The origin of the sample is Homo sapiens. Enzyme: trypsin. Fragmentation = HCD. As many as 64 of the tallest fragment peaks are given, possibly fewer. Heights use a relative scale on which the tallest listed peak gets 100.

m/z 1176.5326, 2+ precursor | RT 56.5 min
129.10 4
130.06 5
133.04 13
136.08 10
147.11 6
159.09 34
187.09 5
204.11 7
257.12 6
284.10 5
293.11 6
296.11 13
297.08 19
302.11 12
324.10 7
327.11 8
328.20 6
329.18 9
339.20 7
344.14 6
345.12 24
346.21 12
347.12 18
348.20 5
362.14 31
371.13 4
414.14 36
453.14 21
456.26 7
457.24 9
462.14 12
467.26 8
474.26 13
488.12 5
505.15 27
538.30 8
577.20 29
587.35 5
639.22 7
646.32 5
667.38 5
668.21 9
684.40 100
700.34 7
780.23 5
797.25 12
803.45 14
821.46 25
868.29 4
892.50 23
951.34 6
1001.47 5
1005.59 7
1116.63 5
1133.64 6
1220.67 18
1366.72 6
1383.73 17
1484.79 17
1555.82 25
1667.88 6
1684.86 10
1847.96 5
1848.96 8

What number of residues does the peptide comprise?
It contains 19 residues.

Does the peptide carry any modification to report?
Yes, record carbamylation on the N-terminus and carbamidomethylation on C3.

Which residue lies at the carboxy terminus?
Lysine, written K.

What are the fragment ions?
y1-H2O at 129.10, Imm-C(cam) at 133.04, Imm-Y at 136.08, y1 at 147.11, Imm-W at 159.09, internal-QQ at 257.12, internal-YE at 293.11, internal-C(cam)Y-CO at 296.11, internal-C(cam)Y at 324.10, b2-H2O at 327.11, y3-H2O at 328.20, y3-NH3 at 329.18, internal-PIQ at 339.20, b2 at 345.12, y3 at 346.21, internal-WC(cam) at 347.12, internal-HPI at 348.20, internal-C(cam)YE at 453.14, y4-H2O at 456.26, y4-NH3 at 457.24, internal-PIQQ at 467.26, y4 at 474.26, b3 at 505.15, internal-PIQQA at 538.30, y5 at 587.35, internal-WC(cam)YE at 639.22, y6-NH3 at 667.38, b4 at 668.21, y6 at 684.40, b5 at 797.25, y7 at 821.46, b6 at 868.29, y8 at 892.50, b7-H2O at 951.34, y9 at 1005.59, y10 at 1133.64, y11 at 1220.67, y12-NH3 at 1366.72, y12 at 1383.73, y13 at 1484.79, y14 at 1555.82, y15 at 1684.86

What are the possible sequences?
(carb)-DWC(cam)YEATYSQLAHPIQQAK
Assignment confidence: strong, 90%

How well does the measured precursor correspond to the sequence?
The error is -5.7 ppm relative to the theoretical m/z of 1176.5393.